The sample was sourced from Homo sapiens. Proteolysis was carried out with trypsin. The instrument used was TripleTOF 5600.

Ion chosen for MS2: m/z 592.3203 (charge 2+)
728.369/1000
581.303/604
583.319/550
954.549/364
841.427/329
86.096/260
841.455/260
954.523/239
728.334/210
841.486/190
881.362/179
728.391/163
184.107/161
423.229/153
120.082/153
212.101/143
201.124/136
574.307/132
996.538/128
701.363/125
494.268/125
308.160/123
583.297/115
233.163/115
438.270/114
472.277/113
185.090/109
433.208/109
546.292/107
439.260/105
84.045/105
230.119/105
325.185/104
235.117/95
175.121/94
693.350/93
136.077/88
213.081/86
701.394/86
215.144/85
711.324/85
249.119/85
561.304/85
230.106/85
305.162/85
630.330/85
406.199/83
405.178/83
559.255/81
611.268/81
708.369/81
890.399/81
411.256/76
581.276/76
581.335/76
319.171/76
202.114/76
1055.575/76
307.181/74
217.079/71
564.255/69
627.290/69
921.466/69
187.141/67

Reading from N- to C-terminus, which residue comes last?
It is arginine (R).

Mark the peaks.
175.12  y1 +R
423.23  y3 +TF
494.27  y4 +A
581.30  y5 +S
728.37  y6 +F
841.46  y7 +L
954.55  y8 +L
1055.58  y9 +T
305.16  y2-NH3
212.10  b2-H2O
325.19  b3-H2O
438.27  b4-H2O
439.26  b4-NH3
583.32  precursor-H2O^2
84.05  Imm-Q-NH3
86.10  Imm-L/I
120.08  Imm-F

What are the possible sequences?
QTLLFSATFR, very strong

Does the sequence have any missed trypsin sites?
No, none.

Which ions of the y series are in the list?
y1, y3, y4, y5, y6, y7, y8 and y9.

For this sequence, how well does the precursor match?
With a calculated m/z of 592.3271, the error comes to -11.5 ppm.

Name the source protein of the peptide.
ATP-dependent RNA helicase DDX42 (DDX42, Q86XP3), residues 433 to 442.